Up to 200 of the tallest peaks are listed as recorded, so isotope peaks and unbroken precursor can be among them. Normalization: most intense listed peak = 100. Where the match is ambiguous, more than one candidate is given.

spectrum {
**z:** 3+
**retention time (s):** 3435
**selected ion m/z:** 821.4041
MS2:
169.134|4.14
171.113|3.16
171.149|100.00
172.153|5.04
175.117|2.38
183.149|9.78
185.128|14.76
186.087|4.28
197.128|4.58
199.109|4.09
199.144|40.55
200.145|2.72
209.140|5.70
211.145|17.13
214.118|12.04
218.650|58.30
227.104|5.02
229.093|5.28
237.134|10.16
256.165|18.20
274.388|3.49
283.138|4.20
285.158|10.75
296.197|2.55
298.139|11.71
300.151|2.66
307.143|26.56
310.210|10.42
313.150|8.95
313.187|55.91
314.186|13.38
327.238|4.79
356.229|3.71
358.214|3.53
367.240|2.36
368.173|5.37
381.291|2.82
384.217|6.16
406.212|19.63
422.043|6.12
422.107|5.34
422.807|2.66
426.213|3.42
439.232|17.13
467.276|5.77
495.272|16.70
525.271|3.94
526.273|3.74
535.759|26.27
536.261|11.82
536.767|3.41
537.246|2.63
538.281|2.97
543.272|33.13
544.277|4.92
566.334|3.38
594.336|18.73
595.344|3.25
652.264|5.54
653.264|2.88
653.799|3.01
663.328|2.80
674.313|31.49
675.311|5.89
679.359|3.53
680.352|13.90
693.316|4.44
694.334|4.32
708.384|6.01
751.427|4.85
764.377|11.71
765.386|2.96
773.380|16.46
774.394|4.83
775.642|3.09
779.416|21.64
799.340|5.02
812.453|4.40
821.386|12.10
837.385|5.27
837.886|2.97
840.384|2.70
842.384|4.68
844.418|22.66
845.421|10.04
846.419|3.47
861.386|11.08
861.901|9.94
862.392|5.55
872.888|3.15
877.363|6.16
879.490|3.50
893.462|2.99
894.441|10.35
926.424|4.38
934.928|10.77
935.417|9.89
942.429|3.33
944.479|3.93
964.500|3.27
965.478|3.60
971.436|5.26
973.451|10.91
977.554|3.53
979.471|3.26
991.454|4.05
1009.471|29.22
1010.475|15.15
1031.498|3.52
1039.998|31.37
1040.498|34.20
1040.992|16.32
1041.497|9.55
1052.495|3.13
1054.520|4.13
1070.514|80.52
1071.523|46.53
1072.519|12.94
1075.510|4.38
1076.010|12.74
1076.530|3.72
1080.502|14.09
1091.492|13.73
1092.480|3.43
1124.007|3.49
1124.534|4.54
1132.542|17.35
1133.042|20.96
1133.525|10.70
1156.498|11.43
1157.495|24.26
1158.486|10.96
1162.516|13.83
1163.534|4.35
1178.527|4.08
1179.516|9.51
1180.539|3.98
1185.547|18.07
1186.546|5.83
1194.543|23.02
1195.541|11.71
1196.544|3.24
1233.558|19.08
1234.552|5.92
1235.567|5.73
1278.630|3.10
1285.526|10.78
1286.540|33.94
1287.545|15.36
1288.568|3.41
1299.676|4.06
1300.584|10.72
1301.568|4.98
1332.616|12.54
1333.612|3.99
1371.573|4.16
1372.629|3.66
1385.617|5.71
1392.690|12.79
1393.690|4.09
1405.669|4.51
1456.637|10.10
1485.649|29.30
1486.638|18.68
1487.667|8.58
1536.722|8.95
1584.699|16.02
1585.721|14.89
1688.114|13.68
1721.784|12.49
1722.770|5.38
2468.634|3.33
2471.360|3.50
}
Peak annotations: 307.14 y2 | 406.21 y3 | 543.27 y4 | 674.31 y5 | 773.38 y6 | 844.42 y7 | 973.45 y8 | 1070.51 y9 | 535.76 y9^2 | 1185.55 y10 | 1300.58 y11 | 1485.65 y13 | 1584.70 y14 | 1721.78 y15 | 861.39 y15^2 | 934.93 y16^2 | 991.45 y17^2 | 1040.00 y18^2 | 1075.51 y19^2 | 1132.54 y20^2 | 199.14 b2 | 313.19 b3 | 977.55 b9 | 1392.69 b13 | 1052.50 y9-18 | 926.42 y16-17^2 | 1124.01 y20-17^2 | 171.15 a2 | 171.11 int AV | 183.15 int PI-28 | 186.09 int NA | 199.11 int PE-28 | 209.14 int HV-28 | 211.15 int PI | 214.12 int VN | 227.10 int PE | 237.13 int HV | 283.14 int NAP | 285.16 int VNA | 298.14 int PEA | 358.21 int PIF | 368.17 int VMH | 495.27 int PIFH | 594.34 int PIFHV | 708.38 int PIFHVN | 172.15 a2 13C | 200.15 b2 13C | 536.26 y9^2 13C | 536.77 y9^2 13C2 | 544.28 y4 13C | 595.34 int PIFHV 13C | 675.31 y5 13C | 845.42 y7 13C | 846.42 y7 13C2 | 1040.50 y18^2 13C | 1040.99 y18^2 13C2 | 1041.50 y18^2 13C3 | 1071.52 y9 13C | 1072.52 y9 13C2 | 1133.04 y20^2 13C | 1186.55 y10 13C | 1393.69 b13 13C
First choice: VVNAPIFHVNADDPEAVMHVC[Carbamidomethyl]K (very high, 99%)
Elemental formula: C108H168N30O32S2; Error: +0.9 ppm; Intensity explained: 53%; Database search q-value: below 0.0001; Protein match: 2-oxoglutarate dehydrogenase, mitochondrial (Ogdh1, A8JNU6); Residues the ladder does not order: N10-A11, C21-K22
Likely interfering peptide: IAAVEGEEFMQQMR (2+, m/z 819.89): 175.12 y1 | 185.13 b2 | 256.17 b3 | 693.32 y5 | 840.38 y6 | 1333.61 b12

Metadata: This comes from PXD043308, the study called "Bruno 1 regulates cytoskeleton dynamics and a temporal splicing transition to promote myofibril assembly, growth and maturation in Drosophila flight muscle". The specimen is from Drosophila melanogaster. Sample conditions: material: flight muscle. Digestion was done with trypsin. These are HCD spectra acquired on Q Exactive HF.